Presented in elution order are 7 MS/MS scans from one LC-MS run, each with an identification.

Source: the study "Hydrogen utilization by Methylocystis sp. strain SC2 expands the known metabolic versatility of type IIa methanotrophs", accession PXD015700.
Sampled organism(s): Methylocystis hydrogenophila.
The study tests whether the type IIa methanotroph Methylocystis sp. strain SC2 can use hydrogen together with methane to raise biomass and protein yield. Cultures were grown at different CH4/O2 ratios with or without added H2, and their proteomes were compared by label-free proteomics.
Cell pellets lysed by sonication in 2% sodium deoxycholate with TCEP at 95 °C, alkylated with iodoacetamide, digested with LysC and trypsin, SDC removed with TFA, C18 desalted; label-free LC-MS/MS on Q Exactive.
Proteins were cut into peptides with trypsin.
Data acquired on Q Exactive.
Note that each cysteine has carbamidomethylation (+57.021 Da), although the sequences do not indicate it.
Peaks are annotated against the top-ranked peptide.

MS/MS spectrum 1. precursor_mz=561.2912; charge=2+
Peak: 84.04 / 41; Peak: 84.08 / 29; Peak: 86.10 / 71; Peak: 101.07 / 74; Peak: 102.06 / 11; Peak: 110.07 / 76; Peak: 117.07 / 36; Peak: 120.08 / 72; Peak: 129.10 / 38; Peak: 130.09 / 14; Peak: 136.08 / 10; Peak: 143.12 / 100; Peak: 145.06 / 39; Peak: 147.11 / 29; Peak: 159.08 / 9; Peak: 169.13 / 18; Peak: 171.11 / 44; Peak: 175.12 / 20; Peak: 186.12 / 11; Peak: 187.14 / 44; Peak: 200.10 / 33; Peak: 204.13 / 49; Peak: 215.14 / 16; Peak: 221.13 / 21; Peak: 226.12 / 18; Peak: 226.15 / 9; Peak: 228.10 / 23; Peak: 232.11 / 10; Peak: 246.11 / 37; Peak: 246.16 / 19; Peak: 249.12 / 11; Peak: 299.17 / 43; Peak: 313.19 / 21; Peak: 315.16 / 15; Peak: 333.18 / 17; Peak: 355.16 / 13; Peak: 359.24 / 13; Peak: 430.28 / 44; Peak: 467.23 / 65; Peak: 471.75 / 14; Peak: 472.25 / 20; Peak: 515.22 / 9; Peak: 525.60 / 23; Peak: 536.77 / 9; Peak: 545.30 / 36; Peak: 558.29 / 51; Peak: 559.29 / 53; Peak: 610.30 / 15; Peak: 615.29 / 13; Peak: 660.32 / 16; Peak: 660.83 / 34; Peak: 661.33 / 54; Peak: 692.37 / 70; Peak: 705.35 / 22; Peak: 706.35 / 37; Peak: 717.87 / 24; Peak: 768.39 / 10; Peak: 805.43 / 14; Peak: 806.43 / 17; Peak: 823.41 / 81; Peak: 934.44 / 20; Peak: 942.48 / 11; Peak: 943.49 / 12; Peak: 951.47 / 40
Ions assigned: {"175.12": "y1+", "246.16": "y2+", "359.24": "y3+", "430.28": "y4+", "545.30": "y5+", "692.37": "y6+", "823.41": "y7+", "951.47": "y8+", "171.11": "b2+", "299.17": "b3+", "934.44": "y8-NH3+", "467.23": "y8-H2O++", "143.12": "a2+", "84.04": "Imm-Q-NH3", "86.10": "Imm-L/I", "101.07": "Imm-Q", "120.08": "Imm-F"}
Peptide: AVQMFDAIAR
Certainty: 99%

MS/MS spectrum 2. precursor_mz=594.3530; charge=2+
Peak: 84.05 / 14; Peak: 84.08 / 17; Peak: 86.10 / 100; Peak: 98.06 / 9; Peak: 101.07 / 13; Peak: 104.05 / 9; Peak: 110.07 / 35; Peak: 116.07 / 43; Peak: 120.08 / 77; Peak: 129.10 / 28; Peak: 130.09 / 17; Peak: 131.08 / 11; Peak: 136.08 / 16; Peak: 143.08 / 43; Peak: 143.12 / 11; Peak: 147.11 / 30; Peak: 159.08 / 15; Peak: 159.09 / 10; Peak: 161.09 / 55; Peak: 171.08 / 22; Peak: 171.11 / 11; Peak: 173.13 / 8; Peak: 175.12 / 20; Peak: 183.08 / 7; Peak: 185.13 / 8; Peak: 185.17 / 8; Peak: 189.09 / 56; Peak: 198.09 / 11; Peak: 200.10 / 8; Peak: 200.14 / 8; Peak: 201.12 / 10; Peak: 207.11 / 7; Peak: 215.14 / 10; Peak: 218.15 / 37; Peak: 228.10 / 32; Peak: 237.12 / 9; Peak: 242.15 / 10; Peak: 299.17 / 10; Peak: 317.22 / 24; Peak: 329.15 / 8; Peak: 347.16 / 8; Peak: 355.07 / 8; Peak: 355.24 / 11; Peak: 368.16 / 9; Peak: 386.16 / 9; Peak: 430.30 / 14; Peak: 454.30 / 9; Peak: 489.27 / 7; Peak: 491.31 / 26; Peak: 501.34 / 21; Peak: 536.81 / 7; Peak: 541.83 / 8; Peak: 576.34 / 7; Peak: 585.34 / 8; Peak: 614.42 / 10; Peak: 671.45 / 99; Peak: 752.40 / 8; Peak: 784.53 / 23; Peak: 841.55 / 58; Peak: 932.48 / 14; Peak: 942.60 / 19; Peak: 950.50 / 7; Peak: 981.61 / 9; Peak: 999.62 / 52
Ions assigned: {"147.11": "y1+", "218.15": "y2+", "317.22": "y3+", "430.30": "y4+", "501.34": "y5+", "614.42": "y6+", "671.45": "y7+", "784.53": "y8+", "841.55": "y9+", "942.60": "y10+", "999.62": "y11+", "189.09": "b2+", "347.16": "b4+", "129.10": "y1-H2O+", "130.09": "y1-NH3+", "200.14": "y2-H2O+", "201.12": "y2-NH3+", "981.61": "y11-H2O+", "491.31": "y11-H2O++", "541.83": "y12-H2O++", "171.08": "b2-H2O+", "228.10": "b3-H2O+", "329.15": "b4-H2O+", "386.16": "b5-H2O+", "161.09": "a2+", "131.08": "internal-TG-CO", "143.12": "internal-GL-CO", "159.08": "internal-TG", "171.11": "internal-GL", "185.13": "internal-LA", "242.15": "internal-GLA", "355.24": "internal-LGLA", "84.08": "Imm-K-NH3", "86.10": "Imm-L/I"}
Peptide: STGTGLGLALVAK
Certainty: 99%

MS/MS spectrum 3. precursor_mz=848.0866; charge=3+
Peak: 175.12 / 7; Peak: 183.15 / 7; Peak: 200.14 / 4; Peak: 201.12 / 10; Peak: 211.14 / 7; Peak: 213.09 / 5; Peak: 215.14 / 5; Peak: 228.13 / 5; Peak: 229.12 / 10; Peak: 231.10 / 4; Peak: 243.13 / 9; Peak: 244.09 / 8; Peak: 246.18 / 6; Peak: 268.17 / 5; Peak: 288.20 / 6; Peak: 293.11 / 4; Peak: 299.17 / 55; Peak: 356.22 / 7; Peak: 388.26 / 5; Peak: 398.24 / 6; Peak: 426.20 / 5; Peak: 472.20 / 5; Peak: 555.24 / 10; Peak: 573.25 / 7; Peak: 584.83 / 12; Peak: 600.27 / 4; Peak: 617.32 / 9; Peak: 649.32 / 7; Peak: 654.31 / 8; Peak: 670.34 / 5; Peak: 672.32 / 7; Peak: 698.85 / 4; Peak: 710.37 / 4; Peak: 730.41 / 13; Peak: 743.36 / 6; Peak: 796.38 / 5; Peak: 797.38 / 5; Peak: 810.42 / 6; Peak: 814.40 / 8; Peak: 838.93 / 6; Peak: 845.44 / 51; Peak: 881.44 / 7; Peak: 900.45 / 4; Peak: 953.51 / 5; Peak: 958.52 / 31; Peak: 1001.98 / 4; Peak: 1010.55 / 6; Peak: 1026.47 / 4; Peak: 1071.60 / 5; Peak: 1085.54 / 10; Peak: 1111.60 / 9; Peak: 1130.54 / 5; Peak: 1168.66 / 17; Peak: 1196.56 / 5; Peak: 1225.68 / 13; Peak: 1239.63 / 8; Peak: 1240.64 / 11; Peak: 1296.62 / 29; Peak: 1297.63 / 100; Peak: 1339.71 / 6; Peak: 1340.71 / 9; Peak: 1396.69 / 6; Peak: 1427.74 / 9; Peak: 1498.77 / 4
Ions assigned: {"246.18": "y2+", "388.26": "y4+", "617.32": "y6+", "730.41": "y7+", "845.44": "y8+", "958.52": "y9+", "1071.60": "y10+", "1168.66": "y11+", "584.83": "y11++", "1225.68": "y12+", "1340.71": "y13+", "1427.74": "y14+", "1498.77": "y15+", "900.45": "y18++", "229.12": "b2+", "472.20": "b4+", "573.25": "b5+", "672.32": "b6+", "743.36": "b7+", "814.40": "b8+", "555.24": "b5-H2O+", "654.31": "b6-H2O+", "796.38": "b8-H2O+", "797.38": "b8-NH3+", "1026.47": "b10-H2O+", "201.12": "a2+", "183.15": "internal-PL-CO", "200.14": "internal-LN-CO", "211.14": "internal-PL", "213.09": "internal-ET-H2O", "228.13": "internal-LN", "231.10": "internal-ET", "244.09": "internal-EN", "268.17": "internal-GPL"}
Peptide: VENETVAATEASDGPLLDLNDAAVK
Certainty: 99%

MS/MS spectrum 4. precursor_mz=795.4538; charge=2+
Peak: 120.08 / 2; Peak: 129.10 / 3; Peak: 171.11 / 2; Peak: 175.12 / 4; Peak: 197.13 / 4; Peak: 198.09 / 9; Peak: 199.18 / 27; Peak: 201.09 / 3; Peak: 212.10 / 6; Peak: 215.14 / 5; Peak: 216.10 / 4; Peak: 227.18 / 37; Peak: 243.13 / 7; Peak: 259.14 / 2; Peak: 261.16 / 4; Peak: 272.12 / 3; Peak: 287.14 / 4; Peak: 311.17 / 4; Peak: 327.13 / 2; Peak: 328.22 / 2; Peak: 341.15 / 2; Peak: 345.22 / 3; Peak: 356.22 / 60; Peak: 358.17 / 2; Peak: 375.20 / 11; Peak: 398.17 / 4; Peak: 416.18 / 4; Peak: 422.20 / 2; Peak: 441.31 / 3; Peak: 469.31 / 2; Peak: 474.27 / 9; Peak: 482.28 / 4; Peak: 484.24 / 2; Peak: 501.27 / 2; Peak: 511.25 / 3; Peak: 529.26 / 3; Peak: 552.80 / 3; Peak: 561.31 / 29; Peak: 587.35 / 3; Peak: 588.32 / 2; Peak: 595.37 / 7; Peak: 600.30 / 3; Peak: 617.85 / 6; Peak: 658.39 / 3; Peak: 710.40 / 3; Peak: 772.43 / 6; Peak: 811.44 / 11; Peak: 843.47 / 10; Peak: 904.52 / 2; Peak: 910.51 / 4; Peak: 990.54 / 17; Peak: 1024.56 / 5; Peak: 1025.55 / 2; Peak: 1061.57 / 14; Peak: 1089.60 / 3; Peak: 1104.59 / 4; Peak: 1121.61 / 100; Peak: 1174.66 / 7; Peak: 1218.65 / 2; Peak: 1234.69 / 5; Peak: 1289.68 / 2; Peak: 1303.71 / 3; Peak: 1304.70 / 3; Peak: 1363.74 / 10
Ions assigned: {"175.12": "y1+", "345.22": "y3+", "482.28": "y4+", "595.37": "y5+", "710.40": "y6+", "811.44": "y7+", "910.51": "y8+", "1024.56": "y9+", "1121.61": "y10+", "561.31": "y10++", "1234.69": "y11+", "617.85": "y11++", "1363.74": "y12+", "227.18": "b2+", "356.22": "b3+", "469.31": "b4+", "552.80": "y10-NH3++", "199.18": "a2+", "328.22": "a3+", "441.31": "a4+", "171.11": "internal-GL", "212.10": "internal-PN", "215.14": "internal-IE-CO", "243.13": "internal-IE", "311.17": "internal-PNV"}
Peptide: IIEIPNVTDIHGLR
Certainty: 99%
Probable co-eluting peptide: GSAAELAFANALVNNK [z=2] - b3+ 216.10, y2+ 261.16, b4+ 287.14, y3+ 375.20, b5+ 416.18, y4+ 474.27, b6+ 529.26, y5+ 587.35, b7+ 600.30, y6+ 658.39, y7+ 772.43, y8+ 843.47, y9+ 990.54, y10+ 1061.57, y11+ 1174.66

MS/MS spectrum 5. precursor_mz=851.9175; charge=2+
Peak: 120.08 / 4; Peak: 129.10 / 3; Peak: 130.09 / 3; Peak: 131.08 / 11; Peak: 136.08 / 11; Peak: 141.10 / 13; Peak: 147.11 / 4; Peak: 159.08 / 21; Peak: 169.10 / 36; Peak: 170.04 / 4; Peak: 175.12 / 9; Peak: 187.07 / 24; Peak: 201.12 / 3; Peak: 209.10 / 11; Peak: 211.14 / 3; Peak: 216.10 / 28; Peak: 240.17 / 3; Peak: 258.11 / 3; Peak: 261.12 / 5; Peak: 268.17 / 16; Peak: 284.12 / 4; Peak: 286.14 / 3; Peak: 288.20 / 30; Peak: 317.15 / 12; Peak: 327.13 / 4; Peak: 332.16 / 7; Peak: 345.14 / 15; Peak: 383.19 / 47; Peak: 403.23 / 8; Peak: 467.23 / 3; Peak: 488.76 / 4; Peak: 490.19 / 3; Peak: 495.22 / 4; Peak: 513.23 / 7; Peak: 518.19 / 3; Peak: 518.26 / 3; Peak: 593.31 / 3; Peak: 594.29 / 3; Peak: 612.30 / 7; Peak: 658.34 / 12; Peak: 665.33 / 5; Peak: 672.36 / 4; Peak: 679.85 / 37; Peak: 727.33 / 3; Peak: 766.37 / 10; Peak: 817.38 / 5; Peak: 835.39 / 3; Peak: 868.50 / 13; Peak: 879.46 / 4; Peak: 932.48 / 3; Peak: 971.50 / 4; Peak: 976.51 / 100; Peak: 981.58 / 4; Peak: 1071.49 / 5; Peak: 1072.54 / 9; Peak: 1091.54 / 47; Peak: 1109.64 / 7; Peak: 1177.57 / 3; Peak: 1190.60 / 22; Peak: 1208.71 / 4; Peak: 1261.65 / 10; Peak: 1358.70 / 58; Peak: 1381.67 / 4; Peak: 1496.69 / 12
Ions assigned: {"175.12": "y1+", "288.20": "y2+", "403.23": "y3+", "518.26": "y4+", "665.33": "y5+", "766.37": "y6+", "879.46": "y7+", "976.51": "y8+", "488.76": "y8++", "1091.54": "y9+", "1190.60": "y10+", "1261.65": "y11+", "1358.70": "y12+", "679.85": "y12++", "159.08": "b2+", "216.10": "b3+", "345.14": "b4+", "513.23": "b6+", "612.30": "b7+", "727.33": "b8+", "327.13": "b4-H2O+", "495.22": "b6-H2O+", "594.29": "b7-H2O+", "131.08": "a2+", "317.15": "a4+", "141.10": "internal-PA-CO", "169.10": "internal-PA", "187.07": "internal-GE", "211.14": "internal-PL", "258.11": "internal-AGE", "268.17": "internal-PAV", "284.12": "internal-GEP", "286.14": "internal-AVD", "383.19": "internal-PAVD", "120.08": "Imm-F"}
Peptide: SAGEPAVDPLTFDDLR
Certainty: 99%
Probable co-eluting peptide: YPAYVQLPNNLGVVR [z=2] - b2+ 261.12, b3+ 332.16, y8+ 868.50, y9+ 981.58, y10+ 1109.64, y11+ 1208.71

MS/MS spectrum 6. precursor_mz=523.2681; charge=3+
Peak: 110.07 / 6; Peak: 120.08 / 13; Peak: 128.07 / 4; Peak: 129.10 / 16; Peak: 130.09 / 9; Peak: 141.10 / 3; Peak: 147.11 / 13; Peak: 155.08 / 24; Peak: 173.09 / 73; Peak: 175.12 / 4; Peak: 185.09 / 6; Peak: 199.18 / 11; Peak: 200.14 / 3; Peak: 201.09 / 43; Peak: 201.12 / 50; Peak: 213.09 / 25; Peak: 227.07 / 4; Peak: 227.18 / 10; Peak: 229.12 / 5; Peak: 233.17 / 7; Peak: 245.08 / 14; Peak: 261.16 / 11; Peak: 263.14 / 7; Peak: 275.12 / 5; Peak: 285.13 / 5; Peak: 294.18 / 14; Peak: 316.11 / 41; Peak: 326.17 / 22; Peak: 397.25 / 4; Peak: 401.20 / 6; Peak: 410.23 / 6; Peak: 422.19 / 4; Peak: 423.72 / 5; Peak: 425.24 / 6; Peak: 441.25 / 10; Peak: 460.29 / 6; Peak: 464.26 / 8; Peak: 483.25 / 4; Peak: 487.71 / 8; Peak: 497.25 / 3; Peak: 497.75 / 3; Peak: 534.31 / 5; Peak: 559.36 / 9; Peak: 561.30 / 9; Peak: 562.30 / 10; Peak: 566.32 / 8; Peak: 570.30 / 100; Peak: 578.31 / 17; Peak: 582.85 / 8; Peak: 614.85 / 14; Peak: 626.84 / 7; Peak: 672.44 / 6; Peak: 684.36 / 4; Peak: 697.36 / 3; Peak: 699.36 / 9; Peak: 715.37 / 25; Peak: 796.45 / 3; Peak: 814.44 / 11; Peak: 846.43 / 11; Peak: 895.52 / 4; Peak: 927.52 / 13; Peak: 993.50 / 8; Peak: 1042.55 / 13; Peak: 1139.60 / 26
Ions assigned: {"147.11": "y1+", "294.18": "y2+", "441.25": "y3+", "578.31": "y4+", "715.37": "y5+", "814.44": "y6+", "927.52": "y7+", "464.26": "y7++", "1042.55": "y8+", "1139.60": "y9+", "570.30": "y9++", "626.84": "y10++", "684.36": "y11++", "201.09": "b2+", "316.11": "b3+", "129.10": "y1-H2O+", "130.09": "y1-NH3+", "561.30": "y9-H2O++", "173.09": "a2+", "185.09": "internal-PD-CO", "201.12": "internal-DI-CO", "213.09": "internal-PD", "227.07": "internal-ED-H2O", "229.12": "internal-DI", "245.08": "internal-ED", "275.12": "internal-HH", "285.13": "internal-HF", "326.17": "internal-DIP", "422.19": "internal-HHF", "425.24": "internal-PDLV", "562.30": "internal-PDLVH", "699.36": "internal-PDLVHH", "110.07": "Imm-H", "120.08": "Imm-F"}
Peptide: AEDIPDLVHHFFK
Certainty: 99%
Probable co-eluting peptide: AGLKPDITVIVATIR [z=3] - y1+ 175.12, y4+ 460.29, y5+ 559.36, y6+ 672.44, b8+ 796.45

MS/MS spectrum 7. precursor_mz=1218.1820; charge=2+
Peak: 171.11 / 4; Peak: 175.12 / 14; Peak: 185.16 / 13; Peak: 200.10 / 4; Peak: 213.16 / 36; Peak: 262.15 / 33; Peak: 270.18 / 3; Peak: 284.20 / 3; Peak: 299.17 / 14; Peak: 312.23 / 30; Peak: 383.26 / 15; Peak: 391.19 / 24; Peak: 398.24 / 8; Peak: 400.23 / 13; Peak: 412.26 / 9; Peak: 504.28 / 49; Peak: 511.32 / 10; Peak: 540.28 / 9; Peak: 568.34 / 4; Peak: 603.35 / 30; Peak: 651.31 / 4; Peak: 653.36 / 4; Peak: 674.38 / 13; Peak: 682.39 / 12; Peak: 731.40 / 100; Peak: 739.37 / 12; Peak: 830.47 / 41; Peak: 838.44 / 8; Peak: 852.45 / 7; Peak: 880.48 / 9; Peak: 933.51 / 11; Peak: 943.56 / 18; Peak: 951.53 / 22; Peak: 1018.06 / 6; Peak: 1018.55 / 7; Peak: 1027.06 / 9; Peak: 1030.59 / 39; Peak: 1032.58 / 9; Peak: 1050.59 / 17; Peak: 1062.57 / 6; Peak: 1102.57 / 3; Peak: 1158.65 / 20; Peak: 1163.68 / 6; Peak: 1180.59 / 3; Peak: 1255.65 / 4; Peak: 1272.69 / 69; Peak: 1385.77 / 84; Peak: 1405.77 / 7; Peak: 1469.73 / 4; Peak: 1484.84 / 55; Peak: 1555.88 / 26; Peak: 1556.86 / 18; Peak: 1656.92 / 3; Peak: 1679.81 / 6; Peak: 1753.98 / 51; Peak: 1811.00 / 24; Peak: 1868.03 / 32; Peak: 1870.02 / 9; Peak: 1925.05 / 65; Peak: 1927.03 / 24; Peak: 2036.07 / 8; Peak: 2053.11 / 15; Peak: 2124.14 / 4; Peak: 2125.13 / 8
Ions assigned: {"175.12": "y1+", "262.15": "y2+", "391.19": "y3+", "504.28": "y4+", "603.35": "y5+", "674.38": "y6+", "731.40": "y7+", "830.47": "y8+", "943.56": "y9+", "1030.59": "y10+", "1158.65": "y11+", "1272.69": "y12+", "1385.77": "y13+", "1484.84": "y14+", "1555.88": "y15+", "1656.92": "y16+", "1753.98": "y17+", "1811.00": "y18+", "1868.03": "y19+", "1925.05": "y20+", "2053.11": "y21+", "1027.06": "y21++", "2124.14": "y22+", "1062.57": "y22++", "213.16": "b2+", "312.23": "b3+", "383.26": "b4+", "511.32": "b5+", "568.34": "b6+", "682.39": "b8+", "880.48": "b10+", "951.53": "b11+", "1050.59": "b12+", "1163.68": "b13+", "1405.77": "b15+", "1255.65": "y12-NH3+", "2036.07": "y21-NH3+", "1018.06": "y21-H2O++", "1018.55": "y21-NH3++", "933.51": "b11-H2O+", "1032.58": "b12-H2O+", "185.16": "a2+", "171.11": "internal-VA", "200.10": "internal-AQ", "270.18": "internal-LVG", "284.20": "internal-LVA", "299.17": "internal-VAQ", "398.24": "internal-AVIN", "412.26": "internal-LVAQ", "2125.13": "y22+ iso1"}
Peptide: VLVAQGGGPTAVINQSLVGAVLESR
Certainty: 99%